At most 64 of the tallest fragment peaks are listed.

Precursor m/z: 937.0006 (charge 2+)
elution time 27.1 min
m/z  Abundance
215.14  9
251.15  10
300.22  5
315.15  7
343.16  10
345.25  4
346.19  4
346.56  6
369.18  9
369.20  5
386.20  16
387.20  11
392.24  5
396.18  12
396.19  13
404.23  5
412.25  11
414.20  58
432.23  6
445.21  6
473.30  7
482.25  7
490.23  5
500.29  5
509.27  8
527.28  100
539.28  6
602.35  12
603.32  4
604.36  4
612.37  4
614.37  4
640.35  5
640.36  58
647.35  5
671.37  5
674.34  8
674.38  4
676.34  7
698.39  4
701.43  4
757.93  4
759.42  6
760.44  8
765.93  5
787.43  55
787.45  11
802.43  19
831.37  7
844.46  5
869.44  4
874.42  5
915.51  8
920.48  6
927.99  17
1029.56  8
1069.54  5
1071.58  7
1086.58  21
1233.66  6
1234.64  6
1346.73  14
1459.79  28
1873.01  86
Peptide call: DGGLAILFGNLAEEGAVVK
Confidence in the match: 99%
Mods: none
Formula: C84H137N21O27
Monoisotopic mass: 1871.9993 Da
Precursor mass error: -6.7 ppm
Explained intensity: 71%
Bonds covered: 11 of 18
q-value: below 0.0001
Protein: Dihydroxy-acid dehydratase (ilvD, B2UR52)
Location: 373-391
Species: Akkermansia muciniphila
Precursor neutral mass: 1871.987 Da
Residues the ladder does not order: D1-L4, A12-E13, G15-A16, V17-K19
Fragment matches: 527.28 = b6+, 1873.01 = p+, 414.20 = b5+, 640.36 = b7+, 787.43 = b8+, 1459.79 = y14+, 1086.58 = y11+, 802.43 = y8+, 927.99 = p-H2O++, 386.20 = a5+, 1346.73 = y13+, 396.19 = b5-H2O+, 602.35 = y6+, 343.16 = b4+, 915.51 = y9+, 1029.56 = y10+, 509.27 = b6-H2O+, 1071.58 = b11+, 473.30 = y5+, 432.23 = internal-LFGN, 1233.66 = y12+, 844.46 = b9+, 1069.54 = y11-NH3+, 765.93 = y15++, 612.37 = a7+, 345.25 = y3+

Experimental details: Organism(s): Akkermansia muciniphila ATCC BAA-835. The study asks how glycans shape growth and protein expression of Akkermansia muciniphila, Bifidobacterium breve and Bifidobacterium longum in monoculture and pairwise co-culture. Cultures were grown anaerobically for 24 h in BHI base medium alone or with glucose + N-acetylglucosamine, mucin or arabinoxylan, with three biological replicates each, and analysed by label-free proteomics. Sample details: strain: ATCC BAA-835; treatment: monoculture; medium: BHI base medium; material: cell pellet; time: 24 h. enzyme=trypsin. Analysis was carried out on timsTOF Pro.